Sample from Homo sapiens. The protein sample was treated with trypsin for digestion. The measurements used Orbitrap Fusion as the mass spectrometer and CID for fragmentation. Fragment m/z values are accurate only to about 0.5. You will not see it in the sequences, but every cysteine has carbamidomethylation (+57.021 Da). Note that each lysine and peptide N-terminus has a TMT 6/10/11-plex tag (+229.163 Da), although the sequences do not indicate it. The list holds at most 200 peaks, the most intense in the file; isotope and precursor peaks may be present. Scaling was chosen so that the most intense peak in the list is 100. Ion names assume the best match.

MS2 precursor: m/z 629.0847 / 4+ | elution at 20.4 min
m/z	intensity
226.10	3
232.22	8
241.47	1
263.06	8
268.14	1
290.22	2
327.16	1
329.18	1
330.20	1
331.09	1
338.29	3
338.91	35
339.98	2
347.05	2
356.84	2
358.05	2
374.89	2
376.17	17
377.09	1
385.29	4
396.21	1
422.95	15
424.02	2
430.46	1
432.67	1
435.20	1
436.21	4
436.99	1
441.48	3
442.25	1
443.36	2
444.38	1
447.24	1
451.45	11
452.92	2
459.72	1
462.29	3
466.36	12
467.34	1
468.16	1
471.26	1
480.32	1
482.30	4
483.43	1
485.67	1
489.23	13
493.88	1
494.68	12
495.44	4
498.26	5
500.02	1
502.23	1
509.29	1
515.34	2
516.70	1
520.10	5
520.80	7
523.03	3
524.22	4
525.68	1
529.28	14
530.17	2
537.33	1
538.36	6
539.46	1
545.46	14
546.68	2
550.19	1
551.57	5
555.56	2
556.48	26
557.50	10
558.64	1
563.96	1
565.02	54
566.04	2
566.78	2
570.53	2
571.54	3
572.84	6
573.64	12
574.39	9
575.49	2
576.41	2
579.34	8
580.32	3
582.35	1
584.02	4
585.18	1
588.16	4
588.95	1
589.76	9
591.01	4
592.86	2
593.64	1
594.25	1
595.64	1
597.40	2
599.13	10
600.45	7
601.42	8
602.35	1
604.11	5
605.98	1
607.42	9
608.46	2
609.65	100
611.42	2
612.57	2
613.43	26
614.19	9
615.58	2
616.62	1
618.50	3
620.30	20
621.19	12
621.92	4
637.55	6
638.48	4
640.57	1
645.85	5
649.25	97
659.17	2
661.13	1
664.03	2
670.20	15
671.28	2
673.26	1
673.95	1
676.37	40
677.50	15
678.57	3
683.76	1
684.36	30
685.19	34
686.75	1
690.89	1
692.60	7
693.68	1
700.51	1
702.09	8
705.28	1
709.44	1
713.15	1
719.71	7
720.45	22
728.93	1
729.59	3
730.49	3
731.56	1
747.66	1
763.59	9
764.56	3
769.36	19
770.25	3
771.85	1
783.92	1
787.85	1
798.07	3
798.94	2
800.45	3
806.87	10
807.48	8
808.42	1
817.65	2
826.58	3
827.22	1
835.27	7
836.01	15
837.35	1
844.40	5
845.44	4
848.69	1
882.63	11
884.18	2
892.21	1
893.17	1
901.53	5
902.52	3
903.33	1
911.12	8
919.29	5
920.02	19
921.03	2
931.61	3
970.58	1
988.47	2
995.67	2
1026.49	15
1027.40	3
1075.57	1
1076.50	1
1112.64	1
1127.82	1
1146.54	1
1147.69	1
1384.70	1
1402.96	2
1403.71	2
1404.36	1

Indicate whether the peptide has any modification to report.
No, none to report.

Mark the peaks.
ion	m/z
y3 +PIR	385.29
y4 +P	482.30
y5 +P	579.34
y6 +P	676.37
y6 2+	338.91
y8 +PA	844.40
y8 2+	422.95
y11 2+ +PLG	556.48
y12 2+ +Q	620.30
y13 2+ +G	649.25
y14 2+ +A	684.36
y16 2+ +SA	763.59
b3 +VSE	545.46
b11 2+	609.65
y9 2+ or b7 2+	451.45
b15 2+ or y17 2+	806.87
y4 isotope	483.43
y5 isotope	580.32
y6 isotope	677.50
y8 isotope	845.44

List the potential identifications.
VSEPSGDSSAAGQPLGPAPPPPIR
Reliability: almost certain
Alternatives: none

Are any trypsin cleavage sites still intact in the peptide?
None present.